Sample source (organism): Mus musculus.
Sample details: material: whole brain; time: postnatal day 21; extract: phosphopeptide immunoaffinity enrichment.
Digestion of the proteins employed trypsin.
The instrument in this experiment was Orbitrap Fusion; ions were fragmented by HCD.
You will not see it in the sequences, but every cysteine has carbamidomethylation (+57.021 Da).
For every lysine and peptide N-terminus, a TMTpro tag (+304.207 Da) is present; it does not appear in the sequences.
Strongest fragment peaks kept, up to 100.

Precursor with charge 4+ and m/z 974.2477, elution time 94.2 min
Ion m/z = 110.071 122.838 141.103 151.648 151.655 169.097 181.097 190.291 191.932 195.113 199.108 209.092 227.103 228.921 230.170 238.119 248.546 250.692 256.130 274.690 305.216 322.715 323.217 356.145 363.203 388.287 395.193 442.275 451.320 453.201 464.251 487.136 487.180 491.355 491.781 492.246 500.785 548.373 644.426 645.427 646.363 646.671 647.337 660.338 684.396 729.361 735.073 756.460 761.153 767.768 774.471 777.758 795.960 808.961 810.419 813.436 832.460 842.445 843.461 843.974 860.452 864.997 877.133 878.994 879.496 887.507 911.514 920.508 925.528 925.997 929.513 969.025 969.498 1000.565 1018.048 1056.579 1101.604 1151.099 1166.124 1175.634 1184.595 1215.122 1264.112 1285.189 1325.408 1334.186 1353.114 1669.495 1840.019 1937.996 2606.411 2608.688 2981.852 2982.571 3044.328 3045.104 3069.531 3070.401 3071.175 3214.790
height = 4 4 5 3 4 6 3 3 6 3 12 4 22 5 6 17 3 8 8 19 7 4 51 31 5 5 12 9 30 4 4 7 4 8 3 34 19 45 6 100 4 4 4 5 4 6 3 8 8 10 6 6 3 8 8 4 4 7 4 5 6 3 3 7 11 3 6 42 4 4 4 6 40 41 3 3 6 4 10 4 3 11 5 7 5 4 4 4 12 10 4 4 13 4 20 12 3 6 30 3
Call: HLEELEEKS(ph)AT(ph)PPPAEPASLPQEPPK, probability 0.99
Mods: phosphorylation on S9 and phosphorylation on T11 | Precursor mass error: -2.7 ppm | Bonds covered: 9 of 25 | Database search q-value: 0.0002 | Protein: Ras GTPase-activating protein-binding protein 2 (G3bp2, P97379) | Position in protein: 217-242 | Protein's organism: Mus musculus
Peak labels: [(451.320, "y1"), (548.373, "y2"), (274.690, "y2^2"), (645.427, "y3"), (323.217, "y3^2"), (774.471, "y4"), (442.275, "b1"), (684.396, "b3"), (813.436, "b4"), (808.961, "b8^2"), (1264.112, "b16^2"), (756.460, "y4-H2O"), (491.781, "y6-NH3^2"), (878.994, "b10-H3PO4^2"), (1937.996, "b11-H3PO4"), (969.498, "b11-H3PO4^2"), (1215.122, "b16-H3PO4^2"), (238.119, "internal-PAS-H2O"), (256.130, "internal-PAS"), (363.203, "internal-PPPA"), (395.193, "internal-PPAE"), (492.246, "internal-PPPAE"), (110.071, "imm(H)"), (305.216, "cleaved tag"), (879.496, "b10-H3PO4^2 13C")]